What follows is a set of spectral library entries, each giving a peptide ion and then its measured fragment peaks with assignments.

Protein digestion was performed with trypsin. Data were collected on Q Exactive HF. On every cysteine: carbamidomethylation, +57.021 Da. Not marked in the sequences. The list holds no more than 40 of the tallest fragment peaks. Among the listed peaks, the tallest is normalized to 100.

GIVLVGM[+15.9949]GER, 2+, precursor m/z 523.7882
    (143.1172,58) (a(2))
    (171.1121,69) (b(2))
    (175.1181,35) (y(1))
    (185.1639,70) (IV-CO internal)
    (213.1586,35) (IV internal)
    (225.1586,9)
    (270.1800,100) (b(3))
    (359.6803,4)
    (383.2642,23) (b(4))
    (501.2388,66) (y(5)-CH4SO)
    (565.2367,95) (y(5))
    (600.3060,62) (y(6)-CH4SO)
    (654.3533,4)
    (664.3057,99) (y(6))
    (685.3953,14)
    (713.3893,63) (y(7)-CH4SO)
    (718.3512,9)
    (777.3887,68) (y(7))
    (812.4598,15) (y(8)-CH4SO)
    (876.4580,15) (y(8))
Reliability: 99%